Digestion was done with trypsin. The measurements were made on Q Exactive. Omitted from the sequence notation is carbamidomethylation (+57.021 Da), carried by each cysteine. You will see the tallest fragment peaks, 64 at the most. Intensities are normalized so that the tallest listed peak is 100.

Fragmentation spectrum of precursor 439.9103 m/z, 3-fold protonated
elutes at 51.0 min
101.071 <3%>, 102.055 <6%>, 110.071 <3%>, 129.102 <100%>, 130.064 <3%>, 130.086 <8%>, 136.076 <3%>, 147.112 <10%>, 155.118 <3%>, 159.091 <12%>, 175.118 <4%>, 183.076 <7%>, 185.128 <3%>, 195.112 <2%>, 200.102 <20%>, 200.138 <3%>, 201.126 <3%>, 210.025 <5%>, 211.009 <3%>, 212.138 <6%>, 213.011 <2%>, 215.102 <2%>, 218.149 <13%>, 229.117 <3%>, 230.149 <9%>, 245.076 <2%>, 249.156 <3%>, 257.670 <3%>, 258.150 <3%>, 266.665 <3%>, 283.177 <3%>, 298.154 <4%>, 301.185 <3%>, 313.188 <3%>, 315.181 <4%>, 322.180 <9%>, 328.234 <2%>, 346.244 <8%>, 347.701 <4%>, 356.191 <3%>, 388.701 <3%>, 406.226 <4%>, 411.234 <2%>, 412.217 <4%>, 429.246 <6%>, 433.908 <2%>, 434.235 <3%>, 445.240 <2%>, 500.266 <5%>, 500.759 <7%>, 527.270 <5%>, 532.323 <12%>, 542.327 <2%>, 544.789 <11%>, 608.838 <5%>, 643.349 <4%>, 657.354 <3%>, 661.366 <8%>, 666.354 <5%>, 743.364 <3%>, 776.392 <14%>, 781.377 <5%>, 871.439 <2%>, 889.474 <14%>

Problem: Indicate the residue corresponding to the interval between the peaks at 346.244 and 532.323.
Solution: gap=186.079; residue=tryptophan (W); residue mass=186.079

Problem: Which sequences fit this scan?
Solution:
#1 TKAQLDEWKAK - 99%

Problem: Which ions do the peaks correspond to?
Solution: [(101.071, "imm Q"), (102.055, "imm E"), (129.102, "y1-H2O"), (130.086, "y1-NH3"), (147.112, "y1"), (159.091, "imm W"), (200.102, "int AQ"), (200.138, "y2-H2O"), (212.138, "b2-H2O"), (218.149, "y2"), (229.117, "int LD"), (230.149, "b2"), (245.076, "int DE"), (258.150, "y4-NH3++"), (266.665, "y4++"), (283.177, "b3-H2O"), (301.185, "b3"), (313.188, "int AQL"), (315.181, "int WK"), (322.180, "y5-H2O++"), (328.234, "y3-H2O"), (346.244, "y3"), (388.701, "y6++"), (406.226, "y10+++"), (411.234, "b4-H2O"), (412.217, "b4-NH3"), (429.246, "b4"), (433.908, "precursor-H2O+++"), (434.235, "precursor-NH3+++"), (445.240, "y7++"), (500.266, "y8-H2O++"), (500.759, "y8-NH3++"), (532.323, "y4"), (542.327, "b5"), (544.789, "y9++"), (608.838, "y10++"), (643.349, "y5-H2O"), (657.354, "b6"), (661.366, "y5"), (776.392, "y6"), (889.474, "y7")]